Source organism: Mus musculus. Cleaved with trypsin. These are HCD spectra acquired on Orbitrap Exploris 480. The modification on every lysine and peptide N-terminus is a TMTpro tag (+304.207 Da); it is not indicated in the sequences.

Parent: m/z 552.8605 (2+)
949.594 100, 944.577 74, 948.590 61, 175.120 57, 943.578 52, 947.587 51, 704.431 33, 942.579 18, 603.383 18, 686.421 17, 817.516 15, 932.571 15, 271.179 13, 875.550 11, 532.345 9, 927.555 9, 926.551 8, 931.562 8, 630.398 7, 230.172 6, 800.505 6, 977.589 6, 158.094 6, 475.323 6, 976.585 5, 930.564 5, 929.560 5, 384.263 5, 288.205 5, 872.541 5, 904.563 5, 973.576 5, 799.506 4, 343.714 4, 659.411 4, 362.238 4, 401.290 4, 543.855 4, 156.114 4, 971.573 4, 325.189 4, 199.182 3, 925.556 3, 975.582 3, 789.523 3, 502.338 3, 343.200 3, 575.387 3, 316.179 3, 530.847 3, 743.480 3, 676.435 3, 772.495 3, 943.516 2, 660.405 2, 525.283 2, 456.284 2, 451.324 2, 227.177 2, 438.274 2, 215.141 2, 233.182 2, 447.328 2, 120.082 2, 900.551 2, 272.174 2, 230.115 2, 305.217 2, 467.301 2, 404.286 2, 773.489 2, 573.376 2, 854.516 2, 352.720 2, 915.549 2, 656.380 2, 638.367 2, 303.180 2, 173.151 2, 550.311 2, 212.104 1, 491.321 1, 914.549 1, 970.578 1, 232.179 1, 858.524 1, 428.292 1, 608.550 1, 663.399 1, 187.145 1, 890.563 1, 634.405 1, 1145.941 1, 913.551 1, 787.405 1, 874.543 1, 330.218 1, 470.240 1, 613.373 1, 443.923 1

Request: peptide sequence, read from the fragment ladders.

In neutral form, the 2+ precursor at m/z 552.8605 has a mass of 1103.706 Da.

y series, read from the C-terminus, beginning at water plus a proton (19.018):
y1 175.120: +156.102 = R
y2 288.205: +113.085 = L/I
y3 401.290: +113.085 = L/I
y4 502.338: +101.048 = T
y5 573.376: +71.038 = A
y6 630.398: +57.022 = G
y7 743.480: +113.082 = L/I
From the last y ion to the whole peptide (MH+): 361.23 = G with the terminal +304.21

We read the b series from the N-terminus, starting from a proton (1.007):
b1 362.238: +361.231 = G with the terminal +304.21
b2 475.323: +113.085 = L/I
b3 532.345: +57.022 = G
b4 603.383: +71.038 = A
b5 704.431: +101.048 = T
b6 817.516: +113.085 = L/I
Step from the final b ion to the whole peptide (MH+ - H2O): 269.19 = a gap that could be L/I + R

The matched peptide is GLGATLLR, calculated mass 1103.699 Da. The ladders do not distinguish L from I.

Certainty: 0.99
Peak assignments: y1-17 (158.094); y1 (175.120); internal GAT-18 (212.104); internal GAT (230.115); y2-17 (271.179); y2 (288.205); tag ion (305.217); internal LGAT (343.200); b1 (362.238); y3-17 (384.263); y3 (401.290); a2 (447.328); b2 (475.323); y4 (502.338); b3 (532.345); parent-18^2+ (543.855); y5 (573.376); a4 (575.387); b4 (603.383); y6-17 (613.373); y6 (630.398); a5 (676.435); b5-18 (686.421); b5 (704.431); y7 (743.480); a6 (789.523); b6-18 (799.506); b6 (817.516)